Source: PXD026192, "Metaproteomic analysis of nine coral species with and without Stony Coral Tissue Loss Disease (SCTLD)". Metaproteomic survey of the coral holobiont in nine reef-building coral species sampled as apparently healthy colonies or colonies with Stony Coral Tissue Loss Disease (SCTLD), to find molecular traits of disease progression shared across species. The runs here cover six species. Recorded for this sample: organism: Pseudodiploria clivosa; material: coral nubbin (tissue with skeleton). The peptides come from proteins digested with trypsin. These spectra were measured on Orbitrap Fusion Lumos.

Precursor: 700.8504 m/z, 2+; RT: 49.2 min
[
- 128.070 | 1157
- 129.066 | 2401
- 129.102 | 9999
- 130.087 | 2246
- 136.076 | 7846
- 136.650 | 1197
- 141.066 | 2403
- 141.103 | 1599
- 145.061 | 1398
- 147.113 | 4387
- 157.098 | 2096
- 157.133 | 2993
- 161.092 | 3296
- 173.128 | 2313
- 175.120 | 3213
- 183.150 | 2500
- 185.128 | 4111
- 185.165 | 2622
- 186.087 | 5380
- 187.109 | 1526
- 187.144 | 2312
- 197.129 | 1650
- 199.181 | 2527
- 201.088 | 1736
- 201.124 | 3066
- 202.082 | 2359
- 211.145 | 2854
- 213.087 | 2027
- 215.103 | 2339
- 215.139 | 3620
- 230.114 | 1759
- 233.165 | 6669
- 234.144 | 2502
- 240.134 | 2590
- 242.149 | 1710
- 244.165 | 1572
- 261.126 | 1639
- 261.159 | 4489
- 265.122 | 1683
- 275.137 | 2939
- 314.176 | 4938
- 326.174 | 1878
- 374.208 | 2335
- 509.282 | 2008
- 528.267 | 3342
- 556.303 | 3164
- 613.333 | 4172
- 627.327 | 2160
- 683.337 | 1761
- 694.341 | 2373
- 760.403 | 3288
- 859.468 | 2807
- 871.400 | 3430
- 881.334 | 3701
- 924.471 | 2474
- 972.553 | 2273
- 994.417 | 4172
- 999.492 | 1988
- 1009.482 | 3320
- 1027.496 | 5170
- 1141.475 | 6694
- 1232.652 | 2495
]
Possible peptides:
- LAEVDVDEVGVGGAA (confidence 0.99)
Modifications: none | Chemical formula: C59H97N15O24 | Monoisotopic mass: 1399.6831 Da | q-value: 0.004 | Order not shown by the fragments: L1-A2, V4-D5, D7-E8, V9-G10
Identified fragments: y2 +AA = 161.09 | y4 +GG = 275.14 | y5 +V = 374.21 | b2 +LA = 185.13 | b3 +E = 314.18 | b5 +VD = 528.27 | b6 +V = 627.33 | b8 +DE = 871.40 | b10 +VG = 1027.50 | b10-H2O = 1009.48 | a2 = 157.13 | internal-GGA = 186.09